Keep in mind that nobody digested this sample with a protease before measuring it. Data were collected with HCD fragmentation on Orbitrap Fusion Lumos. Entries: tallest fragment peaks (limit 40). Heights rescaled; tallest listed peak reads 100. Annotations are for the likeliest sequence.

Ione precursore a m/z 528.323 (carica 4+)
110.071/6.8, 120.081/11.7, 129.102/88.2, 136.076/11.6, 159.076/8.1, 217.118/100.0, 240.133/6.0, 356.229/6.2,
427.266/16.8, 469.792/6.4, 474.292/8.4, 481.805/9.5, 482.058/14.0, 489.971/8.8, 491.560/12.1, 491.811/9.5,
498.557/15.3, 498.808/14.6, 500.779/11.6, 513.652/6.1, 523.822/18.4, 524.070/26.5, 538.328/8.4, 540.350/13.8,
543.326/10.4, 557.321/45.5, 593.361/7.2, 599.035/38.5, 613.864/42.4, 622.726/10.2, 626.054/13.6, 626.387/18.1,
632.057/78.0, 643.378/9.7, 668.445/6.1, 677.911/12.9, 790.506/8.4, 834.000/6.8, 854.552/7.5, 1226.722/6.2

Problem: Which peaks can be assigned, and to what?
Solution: [(159.08, "a(2)"), (217.12, "y(2)"), (356.23, "int. QKV"), (427.27, "int. AQKV"), (481.81, "y(17)(4+)"), (482.06, "y(17)(4+)+i"), (489.97, "b(13)(3+)"), (500.78, "b(9)(2+)"), (513.65, "b(14)(3+)"), (523.82, "prec-H2O(4+)"), (524.07, "prec-NH3(4+)"), (557.32, "b(10)(2+)"), (599.04, "b(16)(3+)"), (613.86, "b(11)(2+)"), (632.06, "b(17)(3+)"), (643.38, "y(6)"), (677.91, "b(12)(2+)"), (834.00, "b(15)(2+)"), (1226.72, "b(11)")]

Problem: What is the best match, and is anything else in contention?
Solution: GEKKSRLSNLIKLAQKVPT
Estimated probability: 0.99